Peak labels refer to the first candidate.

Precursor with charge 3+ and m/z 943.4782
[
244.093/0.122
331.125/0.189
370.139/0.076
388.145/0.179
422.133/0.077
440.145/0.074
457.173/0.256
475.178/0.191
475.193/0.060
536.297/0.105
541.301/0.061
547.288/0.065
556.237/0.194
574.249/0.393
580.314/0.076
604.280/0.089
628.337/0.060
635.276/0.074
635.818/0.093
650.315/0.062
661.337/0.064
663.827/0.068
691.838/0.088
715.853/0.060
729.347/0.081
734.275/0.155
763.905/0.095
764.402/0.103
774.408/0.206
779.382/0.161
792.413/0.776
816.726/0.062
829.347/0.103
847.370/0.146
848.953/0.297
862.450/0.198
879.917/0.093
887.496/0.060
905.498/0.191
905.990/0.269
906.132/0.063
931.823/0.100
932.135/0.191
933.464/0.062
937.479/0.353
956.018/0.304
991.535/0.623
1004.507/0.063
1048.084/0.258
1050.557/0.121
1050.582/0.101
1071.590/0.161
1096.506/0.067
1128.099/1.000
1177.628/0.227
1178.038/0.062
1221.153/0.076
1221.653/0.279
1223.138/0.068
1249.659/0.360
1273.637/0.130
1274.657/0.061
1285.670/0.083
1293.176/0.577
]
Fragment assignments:
547.288: y5
661.337: y6 +N
774.408: y7 +I
887.496: y8 +L
1050.557: y9 +Y
763.905: y13++
792.413: y14++ +G
848.953: y15++ +I
905.498: y16++ +L
956.018: y17++ +T
991.535: y18++ +A
1048.084: y19++ +I
1128.099: y20++ +C[Carbamidomethyl]
1177.628: y21++ +V
1221.153: y22++ +S
1249.659: y23++ +G
1293.176: y24++ +S
862.450: y24+++
244.093: b2 +DQ
331.125: b3 +S
388.145: b4 +G
475.178: b5 +S
574.249: b6 +V
734.275: b7 +C[Carbamidomethyl]
847.370: b8 +I
370.139: b4-H2O
457.173: b5-H2O
556.237: b6-H2O
829.347: b8-H2O
937.479: parent-H2O+++
764.402: y13++ 13C
Shortlist: {"DQSGSVC[Carbamidomethyl]IATLIGPEHIYLINLGDSR": 0.99}
Molecular formula: C122H198N34O41S
Calculated mass: 2827.4174 Da
Cleavages seen: 17 of 25
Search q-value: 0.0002
Source protein: PPM-type phosphatase domain-containing protein (EDS130_LOCUS35001, A0A815REA5)
Observed mass: 2827.413 Da

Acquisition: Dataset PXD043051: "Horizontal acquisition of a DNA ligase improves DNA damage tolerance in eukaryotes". Sample from Adineta vaga. Sample details: material: whole animal soluble protein extract. Protease for the digest: trypsin. MS/MS acquired on timsTOF Pro.